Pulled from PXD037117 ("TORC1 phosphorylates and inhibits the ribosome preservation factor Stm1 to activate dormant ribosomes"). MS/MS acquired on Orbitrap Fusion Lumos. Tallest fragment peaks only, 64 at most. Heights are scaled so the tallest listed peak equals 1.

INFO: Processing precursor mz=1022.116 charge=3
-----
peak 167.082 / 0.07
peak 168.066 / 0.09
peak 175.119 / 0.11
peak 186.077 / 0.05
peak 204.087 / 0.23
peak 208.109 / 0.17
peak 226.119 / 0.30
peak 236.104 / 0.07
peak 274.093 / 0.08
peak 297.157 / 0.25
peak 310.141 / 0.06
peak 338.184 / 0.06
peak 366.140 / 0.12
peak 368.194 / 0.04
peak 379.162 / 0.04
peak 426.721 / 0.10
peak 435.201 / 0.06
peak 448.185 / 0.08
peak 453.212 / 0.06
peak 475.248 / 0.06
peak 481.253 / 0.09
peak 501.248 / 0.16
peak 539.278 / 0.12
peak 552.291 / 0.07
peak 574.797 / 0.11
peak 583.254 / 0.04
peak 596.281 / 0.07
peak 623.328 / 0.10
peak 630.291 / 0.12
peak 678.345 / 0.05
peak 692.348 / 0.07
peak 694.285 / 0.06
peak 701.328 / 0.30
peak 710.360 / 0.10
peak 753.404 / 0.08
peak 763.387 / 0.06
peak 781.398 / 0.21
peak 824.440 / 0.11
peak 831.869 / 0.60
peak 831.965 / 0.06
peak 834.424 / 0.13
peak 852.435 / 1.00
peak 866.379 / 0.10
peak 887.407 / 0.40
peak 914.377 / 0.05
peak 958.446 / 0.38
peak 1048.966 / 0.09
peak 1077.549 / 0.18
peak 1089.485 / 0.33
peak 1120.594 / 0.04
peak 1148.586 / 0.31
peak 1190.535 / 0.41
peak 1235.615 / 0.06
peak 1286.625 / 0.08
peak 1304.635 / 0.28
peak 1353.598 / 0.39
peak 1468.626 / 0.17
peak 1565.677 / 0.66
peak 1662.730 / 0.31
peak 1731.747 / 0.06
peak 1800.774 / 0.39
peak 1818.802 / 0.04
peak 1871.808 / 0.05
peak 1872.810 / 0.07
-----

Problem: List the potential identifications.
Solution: KQSHAASAAPQASS[Phospho]PPDYTMAWAEYYR
Certainty: 0.98

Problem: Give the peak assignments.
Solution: 175.119 y(1) +R, 338.184 y(2) +Y, 501.248 y(3) +Y, 630.291 y(4) +E, 701.328 y(5) +A, 887.407 y(6) +W, 958.446 y(7) +A, 1089.485 y(8) +M, 1190.535 y(9) +T, 1353.598 y(10) +Y, 1468.626 y(11) +D, 1565.677 y(12) +P, 1662.730 y(13) +P, 831.869 y(13)²⁺, 481.253 b(4), 552.291 b(5) +A, 623.328 b(6) +A, 710.360 b(7) +S, 781.398 b(8) +A, 852.435 b(9) +A, 426.721 b(9)²⁺, 475.248 b(10)²⁺ +P, 1077.549 b(11) +Q, 539.278 b(11)²⁺, 1148.586 b(12) +A, 574.797 b(12)²⁺, 1235.615 b(13) +S, 435.201 y(6)-H2O²⁺, 1731.747 y(14)-H3PO4, 866.379 y(14)-H3PO4²⁺, 692.348 b(7)-H2O, 763.387 b(8)-H2O, 834.424 b(9)-H2O, 1304.635 b(14)-H3PO4, 753.404 a(8), 824.440 a(9), 1120.594 a(12), 226.119 internal PQ, 297.157 internal APQ, 310.141 internal PPD, 368.194 internal AAPQ